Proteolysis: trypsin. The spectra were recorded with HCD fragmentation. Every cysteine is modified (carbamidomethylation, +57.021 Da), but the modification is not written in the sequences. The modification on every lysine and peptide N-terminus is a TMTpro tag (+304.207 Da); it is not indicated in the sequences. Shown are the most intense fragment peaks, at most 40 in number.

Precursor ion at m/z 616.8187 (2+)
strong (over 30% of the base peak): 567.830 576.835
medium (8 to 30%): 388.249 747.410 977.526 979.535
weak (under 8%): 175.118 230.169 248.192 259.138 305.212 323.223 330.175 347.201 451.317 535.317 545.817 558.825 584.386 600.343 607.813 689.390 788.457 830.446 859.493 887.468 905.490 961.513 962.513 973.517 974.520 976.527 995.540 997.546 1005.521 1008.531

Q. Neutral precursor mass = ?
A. Take the m/z, subtract 1.00728, multiply what remains by 2, and you get 1231.623 Da.

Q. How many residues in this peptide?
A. Residue count: 8.

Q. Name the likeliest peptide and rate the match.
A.
* T[Phospho]FPGVATR	99%

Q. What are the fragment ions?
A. 175.118 [y1], 259.138 [y2-NH3], 305.212 [whole tag], 330.175 [y3-NH3], 347.201 [y3], 535.317 [b2-H3PO4], 567.830 [prec-H3PO4++], 600.343 [y6], 607.813 [prec-H2O++], 689.390 [b4-H3PO4], 747.410 [y7], 788.457 [b5-H3PO4], 859.493 [b6-H3PO4]